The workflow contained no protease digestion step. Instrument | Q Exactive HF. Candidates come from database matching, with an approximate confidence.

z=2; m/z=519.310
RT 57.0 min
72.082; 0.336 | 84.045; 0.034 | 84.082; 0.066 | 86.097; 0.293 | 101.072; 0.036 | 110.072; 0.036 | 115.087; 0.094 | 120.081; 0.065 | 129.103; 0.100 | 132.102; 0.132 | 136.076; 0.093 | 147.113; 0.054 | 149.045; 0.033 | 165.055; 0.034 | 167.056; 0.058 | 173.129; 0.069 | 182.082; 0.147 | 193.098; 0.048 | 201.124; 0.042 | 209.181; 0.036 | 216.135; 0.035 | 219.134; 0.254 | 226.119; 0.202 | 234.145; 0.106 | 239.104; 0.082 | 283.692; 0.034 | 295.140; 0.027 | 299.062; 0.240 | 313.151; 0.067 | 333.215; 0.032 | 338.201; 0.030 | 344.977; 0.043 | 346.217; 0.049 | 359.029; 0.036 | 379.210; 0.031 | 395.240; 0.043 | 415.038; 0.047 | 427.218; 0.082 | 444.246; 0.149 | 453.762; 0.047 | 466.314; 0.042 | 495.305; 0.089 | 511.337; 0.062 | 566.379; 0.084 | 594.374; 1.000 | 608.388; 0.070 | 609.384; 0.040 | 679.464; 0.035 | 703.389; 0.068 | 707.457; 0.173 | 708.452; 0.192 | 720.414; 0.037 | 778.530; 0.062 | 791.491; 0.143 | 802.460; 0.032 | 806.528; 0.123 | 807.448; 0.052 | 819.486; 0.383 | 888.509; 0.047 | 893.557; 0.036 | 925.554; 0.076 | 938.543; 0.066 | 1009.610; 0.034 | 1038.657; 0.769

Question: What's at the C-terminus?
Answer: Leucine or isoleucine, L/I.

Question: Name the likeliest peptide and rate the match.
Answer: VPRIQPQSL 99%

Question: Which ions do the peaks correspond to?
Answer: 72.082 [imm V] | 84.045 [imm Q-NH3] | 86.097 [imm L/I] | 101.072 [imm Q] | 132.102 [y1] | 201.124 [y2-H2O] | 219.134 [y2] | 226.119 [int(QP)] | 295.140 [int(PQS-H2O)] | 313.151 [int(PQS)] | 346.217 [b6²⁺] | 427.218 [y4-NH3] | 444.246 [y4] | 453.762 [b8²⁺] | 466.314 [b4] | 495.305 [int(PRIQ)] | 566.379 [a5] | 594.374 [b5] | 720.414 [int(PRIQPQ)] | 791.491 [a7] | 802.460 [b7-NH3] | 819.486 [b7] | 888.509 [b8-H2O] | 938.543 [y8]

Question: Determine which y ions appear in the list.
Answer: y1, y2, y4 and y8.